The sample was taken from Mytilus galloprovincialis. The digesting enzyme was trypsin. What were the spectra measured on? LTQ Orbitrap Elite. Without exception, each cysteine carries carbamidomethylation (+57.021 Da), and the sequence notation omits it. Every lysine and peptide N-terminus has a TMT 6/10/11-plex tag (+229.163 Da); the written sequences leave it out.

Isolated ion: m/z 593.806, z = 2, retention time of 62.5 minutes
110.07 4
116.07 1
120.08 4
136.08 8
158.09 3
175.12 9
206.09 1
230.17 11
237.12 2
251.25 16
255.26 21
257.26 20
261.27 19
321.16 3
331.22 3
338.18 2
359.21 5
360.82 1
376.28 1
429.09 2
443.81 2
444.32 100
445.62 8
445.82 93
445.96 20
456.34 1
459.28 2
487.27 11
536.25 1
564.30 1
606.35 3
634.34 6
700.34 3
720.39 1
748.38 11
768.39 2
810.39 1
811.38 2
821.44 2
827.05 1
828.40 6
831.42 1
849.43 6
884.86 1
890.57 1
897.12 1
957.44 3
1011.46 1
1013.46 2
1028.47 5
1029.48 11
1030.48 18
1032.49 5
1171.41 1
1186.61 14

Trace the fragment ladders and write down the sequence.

The precursor has m/z 593.806 and charge 2+, which gives a neutral mass of 1185.597 Da.

For the y series, read from the C-terminus and start from water plus a proton (19.018):
y1 175.12: +156.10 = R
y2 338.18: +163.06 = Y
y(n) 700.34: +362.16 = unidentified residues
y(n) 828.40: +128.06 = Q
Remaining mass between the last y ion and MH+: 358.20 = E with the terminal +229.16

b ladder from the N-terminus, baseline proton = 1.007:
b1 359.21: +358.20 = E with the terminal +229.16
b2 487.27: +128.06 = Q
b3 634.34: +147.07 = F
b4 748.38: +114.04 = N
b5 849.43: +101.05 = T
From the end of the b ladder to the whole peptide (MH+, less water): 319.16 = a gap that may be R + Y (this step gives no order)

Peptide: EQFNTYR | calculated mass: 1185.598 Da.

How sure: 99%
Ion assignments:
- imm F, 120.08
- imm Y, 136.08
- y1-NH3, 158.09
- y1, 175.12
- whole tag, 230.17
- y2-NH3, 321.16
- a1, 331.22
- y2, 338.18
- b1, 359.21
- a2, 459.28
- b2, 487.27
- y4-NH3, 536.25
- a3, 606.35
- b3, 634.34
- y5, 700.34
- a4, 720.39
- b4, 748.38
- y6-H2O, 810.39
- y6-NH3, 811.38
- a5, 821.44
- y6, 828.40
- b5-H2O, 831.42
- b5, 849.43
- precursor, 1186.61